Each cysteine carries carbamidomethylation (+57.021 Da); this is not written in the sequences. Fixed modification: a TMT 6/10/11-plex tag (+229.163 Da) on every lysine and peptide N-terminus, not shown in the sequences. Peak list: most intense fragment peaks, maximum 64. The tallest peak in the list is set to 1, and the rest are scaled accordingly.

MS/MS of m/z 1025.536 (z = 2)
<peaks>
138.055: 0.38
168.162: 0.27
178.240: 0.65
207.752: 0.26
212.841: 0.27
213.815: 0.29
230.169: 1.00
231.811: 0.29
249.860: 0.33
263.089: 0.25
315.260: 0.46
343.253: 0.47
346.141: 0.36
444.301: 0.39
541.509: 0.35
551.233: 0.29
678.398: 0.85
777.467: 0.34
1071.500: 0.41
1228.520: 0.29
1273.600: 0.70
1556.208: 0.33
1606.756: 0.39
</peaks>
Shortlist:
- LTFSVTTGPAPSEEAGTR (90%)
Modified residues: only the fixed ones
Chemical formula: C86[13C]4H145N22[15N]O31
Share of listed intensity explained: 52%
Bond coverage: 5 of 17
Source protein: Protein-glutamine gamma-glutamyltransferase 2 (TGM2, A0ABI7XZM1)
Residues: 160-177
Residues the ladder does not order: F3-S4, G8-R18
Explained peaks:
  230.169 intact tag
  315.260 a1+
  343.253 b1+
  444.301 b2+
  678.398 b4+
  777.467 b5+
  1071.500 y11+
  1273.600 y13+
  1606.756 y16+

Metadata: This one is from Felis catus. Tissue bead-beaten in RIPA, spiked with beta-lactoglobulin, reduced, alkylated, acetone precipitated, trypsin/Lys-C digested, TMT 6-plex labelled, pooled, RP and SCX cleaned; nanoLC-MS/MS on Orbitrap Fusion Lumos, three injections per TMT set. Recorded for this sample: material: kidney cortex. The sample was digested using trypsin. Acquisition was done on Orbitrap Fusion Lumos.